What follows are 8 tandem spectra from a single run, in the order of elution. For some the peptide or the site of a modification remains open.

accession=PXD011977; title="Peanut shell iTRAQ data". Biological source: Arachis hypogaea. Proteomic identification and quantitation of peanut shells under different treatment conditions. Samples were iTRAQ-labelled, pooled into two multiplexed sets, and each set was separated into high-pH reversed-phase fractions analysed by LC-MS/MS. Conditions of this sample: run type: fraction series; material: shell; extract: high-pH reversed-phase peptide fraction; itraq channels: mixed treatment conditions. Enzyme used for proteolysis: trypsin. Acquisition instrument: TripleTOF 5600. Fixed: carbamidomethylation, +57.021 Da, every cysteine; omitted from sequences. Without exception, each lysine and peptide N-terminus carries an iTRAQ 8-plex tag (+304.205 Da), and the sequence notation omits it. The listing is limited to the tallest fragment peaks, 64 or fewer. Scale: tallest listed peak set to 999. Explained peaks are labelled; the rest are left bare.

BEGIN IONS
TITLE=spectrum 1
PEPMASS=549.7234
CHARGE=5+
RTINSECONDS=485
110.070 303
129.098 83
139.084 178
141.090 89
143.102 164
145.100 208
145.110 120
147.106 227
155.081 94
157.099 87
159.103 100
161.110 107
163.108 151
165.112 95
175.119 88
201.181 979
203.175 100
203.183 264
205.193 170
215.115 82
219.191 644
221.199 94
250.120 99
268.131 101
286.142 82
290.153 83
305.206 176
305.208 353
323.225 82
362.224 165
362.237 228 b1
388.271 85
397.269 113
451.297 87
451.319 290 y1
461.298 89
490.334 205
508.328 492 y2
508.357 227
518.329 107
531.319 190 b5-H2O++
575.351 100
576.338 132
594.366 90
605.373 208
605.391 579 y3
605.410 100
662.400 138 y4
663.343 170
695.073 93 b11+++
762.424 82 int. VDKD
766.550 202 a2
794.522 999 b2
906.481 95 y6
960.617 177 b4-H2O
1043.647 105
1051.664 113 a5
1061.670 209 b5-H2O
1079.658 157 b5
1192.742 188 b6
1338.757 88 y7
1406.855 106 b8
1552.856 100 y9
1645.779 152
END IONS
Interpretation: GKPSTLVDKDEGPGK
Assignment confidence: very likely, 90%
Monoisotopic mass: 2743.6155 Da; Intensity explained: 38%; Protein: Acetoacetyl-coenzyme A thiolase (ACAT, A0A0R4UZT6)

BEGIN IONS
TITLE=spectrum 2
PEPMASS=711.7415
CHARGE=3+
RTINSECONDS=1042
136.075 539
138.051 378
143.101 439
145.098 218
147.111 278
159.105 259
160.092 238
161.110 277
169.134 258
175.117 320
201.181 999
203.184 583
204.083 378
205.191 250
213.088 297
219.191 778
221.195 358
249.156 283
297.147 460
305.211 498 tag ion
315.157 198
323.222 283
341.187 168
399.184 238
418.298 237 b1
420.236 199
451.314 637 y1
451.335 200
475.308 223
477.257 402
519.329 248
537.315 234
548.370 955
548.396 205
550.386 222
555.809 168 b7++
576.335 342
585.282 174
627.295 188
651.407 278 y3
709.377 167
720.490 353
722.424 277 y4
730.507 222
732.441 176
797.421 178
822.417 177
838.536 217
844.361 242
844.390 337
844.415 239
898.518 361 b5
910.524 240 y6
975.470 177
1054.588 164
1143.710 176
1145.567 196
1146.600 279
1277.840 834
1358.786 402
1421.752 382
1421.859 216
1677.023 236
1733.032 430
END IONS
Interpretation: LTHIEPDISTAAEK
Assignment confidence: very likely, 90%
Monoisotopic mass: 2132.1939 Da; Intensity explained: 13%

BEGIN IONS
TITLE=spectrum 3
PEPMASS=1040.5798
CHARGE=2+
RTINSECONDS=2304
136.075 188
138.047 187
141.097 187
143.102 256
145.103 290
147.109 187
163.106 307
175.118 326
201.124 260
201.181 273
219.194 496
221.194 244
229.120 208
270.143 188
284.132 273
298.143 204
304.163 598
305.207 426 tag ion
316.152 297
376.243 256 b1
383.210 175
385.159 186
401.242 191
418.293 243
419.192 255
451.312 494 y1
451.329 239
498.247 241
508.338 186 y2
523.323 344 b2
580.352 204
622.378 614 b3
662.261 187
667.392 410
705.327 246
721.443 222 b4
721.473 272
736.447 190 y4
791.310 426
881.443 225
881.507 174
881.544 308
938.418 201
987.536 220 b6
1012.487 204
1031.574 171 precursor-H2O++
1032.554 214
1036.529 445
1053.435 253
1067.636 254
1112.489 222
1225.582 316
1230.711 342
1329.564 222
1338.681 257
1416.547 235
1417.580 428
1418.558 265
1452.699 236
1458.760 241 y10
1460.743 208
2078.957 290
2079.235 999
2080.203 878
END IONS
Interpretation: AFVVHELEDDLGK
Assignment confidence: very likely, 90%
Monoisotopic mass: 2079.1462 Da; Intensity explained: 18%; Protein: Superoxide dismutase [Cu-Zn] (Ahy_A03g016970, A0A445E4U2)

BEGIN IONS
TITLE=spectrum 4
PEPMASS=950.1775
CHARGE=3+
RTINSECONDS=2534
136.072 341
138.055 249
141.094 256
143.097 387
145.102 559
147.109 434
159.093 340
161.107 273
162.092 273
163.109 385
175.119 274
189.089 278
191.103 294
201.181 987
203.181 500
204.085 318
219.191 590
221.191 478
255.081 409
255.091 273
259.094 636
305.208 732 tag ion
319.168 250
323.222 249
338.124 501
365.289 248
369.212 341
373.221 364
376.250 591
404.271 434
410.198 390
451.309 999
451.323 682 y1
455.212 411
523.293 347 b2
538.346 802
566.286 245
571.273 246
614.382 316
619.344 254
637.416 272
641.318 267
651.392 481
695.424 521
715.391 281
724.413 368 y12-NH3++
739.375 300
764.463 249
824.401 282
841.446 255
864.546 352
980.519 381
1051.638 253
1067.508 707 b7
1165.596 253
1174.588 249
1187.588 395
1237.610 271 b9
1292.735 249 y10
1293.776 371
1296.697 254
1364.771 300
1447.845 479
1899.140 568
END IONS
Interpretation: M(+15.99)AGPFQDVAFATPIGATSAPFK
Assignment confidence: toss-up, 60%

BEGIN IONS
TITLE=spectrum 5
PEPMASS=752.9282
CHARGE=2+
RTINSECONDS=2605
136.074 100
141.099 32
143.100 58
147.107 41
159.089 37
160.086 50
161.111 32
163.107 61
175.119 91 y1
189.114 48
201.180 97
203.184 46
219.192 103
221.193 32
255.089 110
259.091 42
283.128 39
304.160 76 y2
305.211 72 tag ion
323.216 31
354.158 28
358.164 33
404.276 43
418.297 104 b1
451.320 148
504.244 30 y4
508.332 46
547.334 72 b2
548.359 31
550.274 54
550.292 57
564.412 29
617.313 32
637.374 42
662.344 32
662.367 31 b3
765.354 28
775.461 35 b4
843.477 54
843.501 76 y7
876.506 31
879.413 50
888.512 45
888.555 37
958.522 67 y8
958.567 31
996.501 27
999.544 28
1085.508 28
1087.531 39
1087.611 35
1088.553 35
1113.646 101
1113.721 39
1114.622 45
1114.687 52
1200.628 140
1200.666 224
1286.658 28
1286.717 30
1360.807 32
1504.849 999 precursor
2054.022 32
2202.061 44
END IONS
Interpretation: LEDLLLAEER
Assignment confidence: very likely, 90%
Monoisotopic mass: 1503.8451 Da; Intensity explained: 37%; Protein: ABC-type xenobiotic transporter (Ahy_A10g051313, A0A445BCC1)

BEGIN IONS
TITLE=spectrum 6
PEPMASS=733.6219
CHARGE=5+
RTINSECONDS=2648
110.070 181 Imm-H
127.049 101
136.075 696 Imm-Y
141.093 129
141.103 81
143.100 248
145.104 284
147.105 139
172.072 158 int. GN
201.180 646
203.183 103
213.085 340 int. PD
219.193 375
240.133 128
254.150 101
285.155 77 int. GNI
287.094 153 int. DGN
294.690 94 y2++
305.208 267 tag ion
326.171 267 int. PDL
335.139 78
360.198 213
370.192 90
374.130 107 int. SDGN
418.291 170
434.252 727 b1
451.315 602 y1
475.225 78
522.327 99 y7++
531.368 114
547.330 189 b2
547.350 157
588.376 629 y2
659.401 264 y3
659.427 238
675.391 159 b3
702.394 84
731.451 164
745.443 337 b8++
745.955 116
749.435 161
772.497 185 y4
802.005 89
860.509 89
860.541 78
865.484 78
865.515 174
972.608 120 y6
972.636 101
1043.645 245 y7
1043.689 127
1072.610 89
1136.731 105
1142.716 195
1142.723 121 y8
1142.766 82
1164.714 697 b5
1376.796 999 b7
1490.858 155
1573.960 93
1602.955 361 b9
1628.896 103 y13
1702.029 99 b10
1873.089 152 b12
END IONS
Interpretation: ELQGKPDLIVGNYSDGNIVASLLAHK
Assignment confidence: near certain, 99%
Monoisotopic mass: 3663.0764 Da; Intensity explained: 61%

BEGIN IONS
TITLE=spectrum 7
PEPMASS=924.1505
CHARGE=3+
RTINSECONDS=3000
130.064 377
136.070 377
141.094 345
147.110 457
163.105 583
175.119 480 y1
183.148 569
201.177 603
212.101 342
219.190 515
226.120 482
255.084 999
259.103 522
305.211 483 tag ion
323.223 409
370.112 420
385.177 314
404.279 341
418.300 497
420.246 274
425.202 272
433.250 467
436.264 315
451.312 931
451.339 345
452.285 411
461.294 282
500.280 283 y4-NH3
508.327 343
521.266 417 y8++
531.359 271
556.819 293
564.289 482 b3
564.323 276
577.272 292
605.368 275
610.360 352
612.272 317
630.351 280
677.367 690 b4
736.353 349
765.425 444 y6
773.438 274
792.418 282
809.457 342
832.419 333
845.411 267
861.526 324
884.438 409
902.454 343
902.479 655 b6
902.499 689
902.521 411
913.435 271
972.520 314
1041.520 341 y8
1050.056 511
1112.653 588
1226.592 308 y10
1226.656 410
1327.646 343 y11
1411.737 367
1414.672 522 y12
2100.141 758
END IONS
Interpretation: SGDLPQPIMLSTGQEFTFTIQR
Assignment confidence: very likely, 90%
Monoisotopic mass: 2769.4314 Da; Intensity explained: 20%

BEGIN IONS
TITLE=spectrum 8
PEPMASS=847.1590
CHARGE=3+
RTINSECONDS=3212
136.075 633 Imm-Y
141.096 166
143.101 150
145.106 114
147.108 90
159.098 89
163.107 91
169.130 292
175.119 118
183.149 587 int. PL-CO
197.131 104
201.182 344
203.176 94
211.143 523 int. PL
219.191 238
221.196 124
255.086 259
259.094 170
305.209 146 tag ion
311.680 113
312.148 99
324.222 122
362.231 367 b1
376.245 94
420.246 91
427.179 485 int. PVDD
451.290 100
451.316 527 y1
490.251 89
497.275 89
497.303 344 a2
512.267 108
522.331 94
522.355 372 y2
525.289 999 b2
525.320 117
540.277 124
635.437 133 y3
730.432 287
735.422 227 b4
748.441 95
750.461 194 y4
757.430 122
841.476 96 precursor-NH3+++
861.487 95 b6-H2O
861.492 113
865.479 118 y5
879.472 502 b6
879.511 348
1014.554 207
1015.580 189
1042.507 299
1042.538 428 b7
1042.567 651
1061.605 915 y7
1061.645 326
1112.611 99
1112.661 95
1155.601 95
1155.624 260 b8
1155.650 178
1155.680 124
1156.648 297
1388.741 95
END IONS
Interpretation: GYPLSGYLPLIPVDDIAK
Assignment confidence: near certain, 99%
Monoisotopic mass: 2538.4559 Da; Intensity explained: 52%